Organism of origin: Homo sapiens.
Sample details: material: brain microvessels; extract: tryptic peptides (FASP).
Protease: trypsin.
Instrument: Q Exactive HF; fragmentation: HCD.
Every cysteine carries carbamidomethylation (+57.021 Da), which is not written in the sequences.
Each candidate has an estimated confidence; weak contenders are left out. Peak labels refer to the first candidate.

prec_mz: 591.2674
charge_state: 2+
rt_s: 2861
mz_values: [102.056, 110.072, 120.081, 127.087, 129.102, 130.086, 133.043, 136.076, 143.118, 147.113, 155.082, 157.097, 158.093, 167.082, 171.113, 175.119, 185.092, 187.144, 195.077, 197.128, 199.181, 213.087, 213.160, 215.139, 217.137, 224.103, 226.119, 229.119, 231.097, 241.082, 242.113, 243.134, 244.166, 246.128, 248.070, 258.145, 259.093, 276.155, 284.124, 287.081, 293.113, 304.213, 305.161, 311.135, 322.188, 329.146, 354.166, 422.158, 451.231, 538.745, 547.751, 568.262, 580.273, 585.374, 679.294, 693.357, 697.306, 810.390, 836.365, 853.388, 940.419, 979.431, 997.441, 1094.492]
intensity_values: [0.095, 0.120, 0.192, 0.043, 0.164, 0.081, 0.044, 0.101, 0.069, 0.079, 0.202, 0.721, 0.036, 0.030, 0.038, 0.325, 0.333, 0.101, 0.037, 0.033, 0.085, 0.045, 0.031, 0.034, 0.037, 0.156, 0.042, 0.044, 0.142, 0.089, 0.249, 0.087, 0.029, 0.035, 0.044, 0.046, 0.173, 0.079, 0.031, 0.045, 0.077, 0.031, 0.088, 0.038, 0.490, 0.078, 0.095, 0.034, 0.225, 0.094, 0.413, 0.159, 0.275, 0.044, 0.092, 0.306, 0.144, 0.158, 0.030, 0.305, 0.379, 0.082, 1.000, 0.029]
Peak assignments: y1 = 175.119, y2 = 322.188, y3 = 451.231, y4 = 580.273, y5 = 693.357, y6 = 853.388, y7 = 940.419, y8 = 997.441, y9 = 1094.492, y9++ = 547.751, b2 = 185.092, b3 = 242.113, b4 = 329.146, y1-NH3 = 158.093, y2-NH3 = 305.161, y6-NH3 = 836.365, y8-H2O = 979.431, y9-H2O++ = 538.745, b2-H2O = 167.082, b3-H2O = 224.103, b4-H2O = 311.135, a2 = 157.097, PG-CO internal = 127.087, PG internal = 155.082, LE-CO internal = 215.139, EE-CO internal = 231.097, EE-H2O internal = 241.082, LE internal = 243.134, SC internal = 248.070, EE internal = 259.093, immonium E = 102.056, immonium F = 120.081, immonium C(cam) = 133.043
Peptide call: SPGSCLEEFR, 0.99
Error: +1.7 ppm | Explained intensity: 76% | Bonds covered: 9 of 9 | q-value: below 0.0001 | Termini: one end was not made by the enzyme | Order not shown by the fragments: none